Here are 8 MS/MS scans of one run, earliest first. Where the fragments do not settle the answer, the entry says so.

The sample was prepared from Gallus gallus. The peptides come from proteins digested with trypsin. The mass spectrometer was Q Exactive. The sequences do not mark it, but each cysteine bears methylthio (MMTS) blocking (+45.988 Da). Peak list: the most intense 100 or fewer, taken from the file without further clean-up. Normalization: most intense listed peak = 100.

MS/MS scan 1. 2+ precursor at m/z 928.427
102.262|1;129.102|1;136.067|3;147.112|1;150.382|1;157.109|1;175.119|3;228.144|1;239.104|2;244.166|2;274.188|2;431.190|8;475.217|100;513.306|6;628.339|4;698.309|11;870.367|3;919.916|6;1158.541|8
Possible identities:
- RAPEEN(deam)GDAGTEPQEVR (90%)
Ion assignments:
| m/z | ion |
|---|---|
| 157.109 | y1-H2O+ |
| 175.119 | y1+ |
| 228.144 | b2+ |
| 274.188 | y2+ |
| 628.339 | y5+ |
| 698.309 | b6+ |
| 870.367 | b8+ |
| 919.916 | parent-NH3++ |
| 1158.541 | y11+ |

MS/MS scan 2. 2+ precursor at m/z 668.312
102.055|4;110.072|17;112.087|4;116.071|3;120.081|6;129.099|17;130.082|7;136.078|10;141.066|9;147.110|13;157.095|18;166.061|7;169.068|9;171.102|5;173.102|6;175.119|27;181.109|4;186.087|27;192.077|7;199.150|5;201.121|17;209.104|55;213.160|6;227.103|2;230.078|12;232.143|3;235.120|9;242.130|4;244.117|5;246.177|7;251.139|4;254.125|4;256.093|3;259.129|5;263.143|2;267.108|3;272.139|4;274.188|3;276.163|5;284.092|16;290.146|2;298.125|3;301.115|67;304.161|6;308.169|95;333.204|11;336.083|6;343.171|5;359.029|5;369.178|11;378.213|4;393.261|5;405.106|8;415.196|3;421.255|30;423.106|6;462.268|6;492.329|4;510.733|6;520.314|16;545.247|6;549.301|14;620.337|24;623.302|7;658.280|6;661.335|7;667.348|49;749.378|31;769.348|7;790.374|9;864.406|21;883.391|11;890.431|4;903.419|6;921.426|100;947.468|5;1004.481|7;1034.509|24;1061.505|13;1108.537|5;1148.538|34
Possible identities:
- ANDLGDEASSVTR with an M+1 precursor (99%)
Ion assignments:
| m/z | ion |
|---|---|
| 102.055 | imm(E) |
| 112.087 | imm(R-NH3) |
| 175.119 | y1+ |
| 186.087 | b2+ |
| 276.163 | y2+ |
| 301.115 | b3+ |
| 462.268 | y4+ |
| 549.301 | y5+ |
| 620.337 | y6+ |
| 749.378 | y7+ |
| 864.406 | y8+ |
| 903.419 | y9-H2O+ |
| 921.426 | y9+ |
| 1034.509 | y10+ |

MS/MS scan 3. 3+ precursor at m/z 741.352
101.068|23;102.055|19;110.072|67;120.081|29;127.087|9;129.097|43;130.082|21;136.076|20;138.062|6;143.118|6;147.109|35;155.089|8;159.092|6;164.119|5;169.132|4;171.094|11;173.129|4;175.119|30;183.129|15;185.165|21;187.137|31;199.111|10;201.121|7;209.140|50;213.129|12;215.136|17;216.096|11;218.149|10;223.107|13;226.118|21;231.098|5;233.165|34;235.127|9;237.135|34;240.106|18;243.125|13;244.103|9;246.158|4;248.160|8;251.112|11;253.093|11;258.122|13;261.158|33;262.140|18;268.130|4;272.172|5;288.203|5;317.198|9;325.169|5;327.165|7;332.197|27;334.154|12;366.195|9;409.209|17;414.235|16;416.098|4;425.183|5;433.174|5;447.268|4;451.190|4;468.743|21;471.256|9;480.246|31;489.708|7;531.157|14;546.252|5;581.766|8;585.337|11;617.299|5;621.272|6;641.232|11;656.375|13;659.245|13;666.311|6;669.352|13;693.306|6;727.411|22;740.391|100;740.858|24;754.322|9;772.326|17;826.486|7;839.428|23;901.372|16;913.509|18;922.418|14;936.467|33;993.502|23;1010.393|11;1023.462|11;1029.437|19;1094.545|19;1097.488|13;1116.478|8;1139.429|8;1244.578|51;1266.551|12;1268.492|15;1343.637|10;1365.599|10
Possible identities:
- HTDSMSLEQVTGPP(ox)GPTGPP(ox)GK (70%)
Ion assignments:
| m/z | ion |
|---|---|
| 102.055 | imm(E) |
| 110.072 | imm(H) |
| 159.092 | y3++ |
| 199.111 | y4-NH3++ |
| 268.130 | internal GPP(ox) |
| 414.235 | y4+ |
| 451.190 | b8++ |
| 468.743 | y10++ |
| 471.256 | y5+ |
| 641.232 | b6-H2O+ |
| 659.245 | b6+ |
| 669.352 | y7+ |
| 754.322 | b7-H2O+ |
| 772.326 | b7+ |
| 839.428 | y9+ |
| 901.372 | b8+ |
| 936.467 | y10+ |
| 993.502 | y11+ |
| 1029.437 | b9+ |
| 1094.545 | y12+ |
| 1365.599 | b13-H2O+ |

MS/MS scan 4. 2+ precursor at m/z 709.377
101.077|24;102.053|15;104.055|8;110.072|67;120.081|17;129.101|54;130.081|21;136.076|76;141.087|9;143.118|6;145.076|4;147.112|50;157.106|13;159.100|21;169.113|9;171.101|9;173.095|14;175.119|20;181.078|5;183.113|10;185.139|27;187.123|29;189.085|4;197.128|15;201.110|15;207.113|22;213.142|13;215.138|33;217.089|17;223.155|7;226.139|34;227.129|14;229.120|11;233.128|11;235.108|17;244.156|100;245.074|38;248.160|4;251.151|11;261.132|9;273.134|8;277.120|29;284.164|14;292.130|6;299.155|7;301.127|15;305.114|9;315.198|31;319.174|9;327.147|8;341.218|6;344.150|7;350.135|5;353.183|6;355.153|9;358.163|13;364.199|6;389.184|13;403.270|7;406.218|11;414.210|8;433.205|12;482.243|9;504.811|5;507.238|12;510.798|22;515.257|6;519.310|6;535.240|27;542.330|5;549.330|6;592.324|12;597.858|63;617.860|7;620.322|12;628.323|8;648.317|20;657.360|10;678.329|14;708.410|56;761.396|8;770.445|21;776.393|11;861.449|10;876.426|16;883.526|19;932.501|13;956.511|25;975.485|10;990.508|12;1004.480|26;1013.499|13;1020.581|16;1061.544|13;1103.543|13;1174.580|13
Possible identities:
- AYYHLLN(deam)QVAPK (99%)
Ion assignments:
| m/z | ion |
|---|---|
| 110.072 | imm(H) |
| 129.101 | y1-H2O+ |
| 136.076 | imm(Y) |
| 147.112 | y1+ |
| 207.113 | a2+ |
| 235.108 | b2+ |
| 315.198 | y3+ |
| 507.238 | a4+ |
| 510.798 | y9++ |
| 535.240 | b4+ |
| 542.330 | y5+ |
| 592.324 | y10++ |
| 620.322 | a5+ |
| 648.317 | b5+ |
| 657.360 | y6+ |
| 761.396 | b6+ |
| 770.445 | y7+ |
| 876.426 | b7+ |
| 883.526 | y8+ |
| 1004.480 | b8+ |
| 1020.581 | y9+ |
| 1103.543 | b9+ |
| 1174.580 | b10+ |

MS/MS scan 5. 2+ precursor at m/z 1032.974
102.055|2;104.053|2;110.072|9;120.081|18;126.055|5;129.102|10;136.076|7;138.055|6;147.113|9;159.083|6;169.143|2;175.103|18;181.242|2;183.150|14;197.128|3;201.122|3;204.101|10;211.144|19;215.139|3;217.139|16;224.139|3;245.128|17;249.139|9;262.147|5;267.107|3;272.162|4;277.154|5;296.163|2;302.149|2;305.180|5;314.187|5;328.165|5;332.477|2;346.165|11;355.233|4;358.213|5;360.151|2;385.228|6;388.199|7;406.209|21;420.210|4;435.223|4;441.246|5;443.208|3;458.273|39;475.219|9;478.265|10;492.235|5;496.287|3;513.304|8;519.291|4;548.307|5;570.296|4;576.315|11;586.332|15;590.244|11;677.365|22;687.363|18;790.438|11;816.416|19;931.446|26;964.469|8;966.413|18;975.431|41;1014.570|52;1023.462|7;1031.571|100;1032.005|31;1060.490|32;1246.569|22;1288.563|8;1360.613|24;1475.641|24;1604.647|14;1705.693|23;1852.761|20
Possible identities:
- IPFTEDNWEDETGAPVSR with an M+2 precursor (99%)
Ion assignments:
| m/z | ion |
|---|---|
| 102.055 | imm(E) |
| 120.081 | imm(F) |
| 183.150 | a2+ |
| 197.128 | internal PV |
| 211.144 | b2+ |
| 245.128 | internal PF |
| 262.147 | y2+ |
| 358.213 | b3+ |
| 441.246 | b4-H2O+ |
| 458.273 | y4+ |
| 475.219 | internal PFTE |
| 570.296 | b5-H2O+ |
| 586.332 | y6+ |
| 590.244 | internal PFTED |
| 816.416 | y8+ |
| 931.446 | y9+ |
| 975.431 | y17++ |
| 1023.462 | parent-NH3++ |
| 1060.490 | y10+ |
| 1246.569 | y11+ |
| 1360.613 | y12+ |
| 1475.641 | y13+ |

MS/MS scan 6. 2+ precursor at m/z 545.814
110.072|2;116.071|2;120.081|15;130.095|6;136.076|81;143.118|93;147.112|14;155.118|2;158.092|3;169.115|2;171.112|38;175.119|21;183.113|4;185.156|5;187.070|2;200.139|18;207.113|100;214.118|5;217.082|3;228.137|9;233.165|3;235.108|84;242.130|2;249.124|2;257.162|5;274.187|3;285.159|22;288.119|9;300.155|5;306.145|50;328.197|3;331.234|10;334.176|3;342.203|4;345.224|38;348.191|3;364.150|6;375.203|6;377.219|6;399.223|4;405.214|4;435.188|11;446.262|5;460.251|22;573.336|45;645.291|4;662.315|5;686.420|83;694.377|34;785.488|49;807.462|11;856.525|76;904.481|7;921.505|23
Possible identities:
- AYAVLLDAVR (99%)
Ion assignments:
| m/z | ion |
|---|---|
| 136.076 | imm(Y) |
| 143.118 | internal AV-CO |
| 158.092 | y1-NH3+ |
| 171.112 | internal AV |
| 175.119 | y1+ |
| 187.070 | internal DA |
| 207.113 | a2+ |
| 235.108 | b2+ |
| 257.162 | y2-NH3+ |
| 274.187 | y2+ |
| 300.155 | internal LDA |
| 306.145 | b3+ |
| 328.197 | y3-NH3+ |
| 334.176 | internal YAV |
| 342.203 | internal LLD |
| 345.224 | y3+ |
| 377.219 | a4+ |
| 399.223 | internal LDAV |
| 405.214 | b4+ |
| 460.251 | y4+ |
| 573.336 | y5+ |
| 686.420 | y6+ |
| 785.488 | y7+ |
| 856.525 | y8+ |

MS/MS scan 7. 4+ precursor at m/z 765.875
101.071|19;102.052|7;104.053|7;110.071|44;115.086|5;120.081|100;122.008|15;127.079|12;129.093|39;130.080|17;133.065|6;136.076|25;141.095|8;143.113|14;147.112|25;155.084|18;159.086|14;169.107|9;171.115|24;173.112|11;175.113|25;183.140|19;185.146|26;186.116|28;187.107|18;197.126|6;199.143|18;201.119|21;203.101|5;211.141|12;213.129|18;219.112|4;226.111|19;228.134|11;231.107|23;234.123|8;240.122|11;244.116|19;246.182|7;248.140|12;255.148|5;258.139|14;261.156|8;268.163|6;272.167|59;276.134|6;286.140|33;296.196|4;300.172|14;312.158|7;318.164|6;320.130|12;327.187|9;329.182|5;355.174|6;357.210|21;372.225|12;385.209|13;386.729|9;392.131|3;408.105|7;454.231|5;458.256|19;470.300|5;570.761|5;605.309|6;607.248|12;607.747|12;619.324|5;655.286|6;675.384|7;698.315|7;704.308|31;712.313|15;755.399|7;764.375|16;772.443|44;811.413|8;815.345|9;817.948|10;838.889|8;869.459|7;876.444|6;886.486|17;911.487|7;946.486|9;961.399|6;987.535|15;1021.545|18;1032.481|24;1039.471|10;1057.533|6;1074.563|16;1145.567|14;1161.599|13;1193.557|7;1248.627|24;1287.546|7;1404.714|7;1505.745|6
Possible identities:
- QFCLQNAQHDPLLTGVSSSTNPFRPQK with an M+1 precursor (85%)
Ion assignments:
| m/z | ion |
|---|---|
| 101.071 | a1+ |
| 110.071 | imm(H) |
| 120.081 | imm(F) |
| 147.112 | y1+ |
| 248.140 | a2+ |
| 258.139 | y2-NH3+ |
| 276.134 | b2+ |
| 372.225 | y3+ |
| 386.729 | y6++ |
| 408.105 | b3-NH3+ |
| 607.248 | b10-H2O++ |
| 607.747 | b10-H2O++ isotope |
| 675.384 | y5+ |
| 712.313 | b12-H2O++ |
| 772.443 | y6+ |
| 869.459 | y7-NH3+ |
| 886.486 | y7+ |
| 961.399 | b8-H2O+ |
| 987.535 | y8+ |
| 1057.533 | y9-NH3+ |
| 1074.563 | y9+ |
| 1161.599 | y10+ |
| 1248.627 | y11+ |
| 1404.714 | y13+ |
| 1505.745 | y14+ |

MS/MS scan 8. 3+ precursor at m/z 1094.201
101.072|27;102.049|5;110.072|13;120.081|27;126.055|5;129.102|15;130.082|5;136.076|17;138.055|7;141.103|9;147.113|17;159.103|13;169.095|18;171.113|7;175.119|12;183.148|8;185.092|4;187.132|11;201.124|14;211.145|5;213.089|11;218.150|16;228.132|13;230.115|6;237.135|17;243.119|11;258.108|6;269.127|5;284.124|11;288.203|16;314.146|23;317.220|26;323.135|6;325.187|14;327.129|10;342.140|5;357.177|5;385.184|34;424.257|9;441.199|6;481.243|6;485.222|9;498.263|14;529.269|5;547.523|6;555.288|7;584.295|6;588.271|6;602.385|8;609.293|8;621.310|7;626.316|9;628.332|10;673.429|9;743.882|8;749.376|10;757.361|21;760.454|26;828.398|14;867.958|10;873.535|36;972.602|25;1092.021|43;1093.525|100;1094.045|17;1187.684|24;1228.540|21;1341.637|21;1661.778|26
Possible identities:
- ANQAIQMACQNLVDPACTQSQVLSAATIVAK with an M+1 precursor (95%)
Ion assignments:
| m/z | ion |
|---|---|
| 129.102 | y1-H2O+ |
| 147.113 | y1+ |
| 201.124 | y2-NH3+ |
| 218.150 | y2+ |
| 230.115 | internal SAA |
| 284.124 | internal DPA |
| 314.146 | b3+ |
| 317.220 | y3+ |
| 385.184 | b4+ |
| 481.243 | b5-NH3+ |
| 498.263 | b5+ |
| 602.385 | y6+ |
| 609.293 | b6-NH3+ |
| 626.316 | b6+ |
| 673.429 | y7+ |
| 757.361 | b7+ |
| 760.454 | y8+ |
| 828.398 | b8+ |
| 873.535 | y9+ |
| 972.602 | y10+ |
| 1187.684 | y12+ |